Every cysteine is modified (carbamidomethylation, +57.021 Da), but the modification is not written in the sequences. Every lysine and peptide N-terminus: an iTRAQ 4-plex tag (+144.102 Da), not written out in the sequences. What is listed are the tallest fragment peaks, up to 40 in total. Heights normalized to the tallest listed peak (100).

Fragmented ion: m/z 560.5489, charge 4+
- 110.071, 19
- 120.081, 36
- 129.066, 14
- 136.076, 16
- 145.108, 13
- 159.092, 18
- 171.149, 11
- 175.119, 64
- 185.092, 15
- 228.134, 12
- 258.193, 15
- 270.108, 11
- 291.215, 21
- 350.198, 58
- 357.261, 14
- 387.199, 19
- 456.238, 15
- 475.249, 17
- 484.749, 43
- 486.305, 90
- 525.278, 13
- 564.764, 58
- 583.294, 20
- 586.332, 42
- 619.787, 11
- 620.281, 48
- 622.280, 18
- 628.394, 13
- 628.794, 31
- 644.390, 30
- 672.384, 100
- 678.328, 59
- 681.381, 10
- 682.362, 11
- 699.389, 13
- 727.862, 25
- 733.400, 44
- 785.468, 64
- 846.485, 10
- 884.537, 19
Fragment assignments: 175.119 y1 +R | 387.199 y3 +PD | 699.389 y6 +VGR | 350.198 y6^2 | 456.238 y8^2 +PD | 484.749 y9^2 +G | 564.764 y10^2 +C | 628.794 y11^2 +Q | 678.328 y12^2 +V | 727.862 y13^2 +V | 258.193 b1 +L | 357.261 b2 +V | 486.305 b3 +E | 672.384 b4 +W | 785.468 b5 +I | 884.537 b6 +V | 583.294 y5-17 | 681.381 y6-18 | 682.362 y6-17 | 619.787 y11-18^2 | 620.281 y11-17^2 | 644.390 a4 | 228.134 internal-VQ | 270.108 internal-GPD | 525.278 internal-PDVGR | 159.092 imm W | 145.108 intact tag
Peptide call: LVEWIVVQCGPDVGRPDR (confident)
Mods: only the fixed ones
Molecular formula: C96[13C]3H159N28[15N]O28S
Calculated mass: 2238.1701 Da
Error: -1.6 ppm
Cleavages seen: 13 of 17
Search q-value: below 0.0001
Protein's organism: Mus musculus
Precursor neutral mass: 2238.166 Da
Residues whose order the peaks leave open: P11-D12, V13-R15, P16-D17

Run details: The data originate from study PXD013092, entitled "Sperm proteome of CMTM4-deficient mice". This one is from Mus musculus. Experimental condition: material: sperm; itraq mix: Cmtm4 knockout and wild type. The peptides result from digestion with trypsin. Spectrometer: Q Exactive.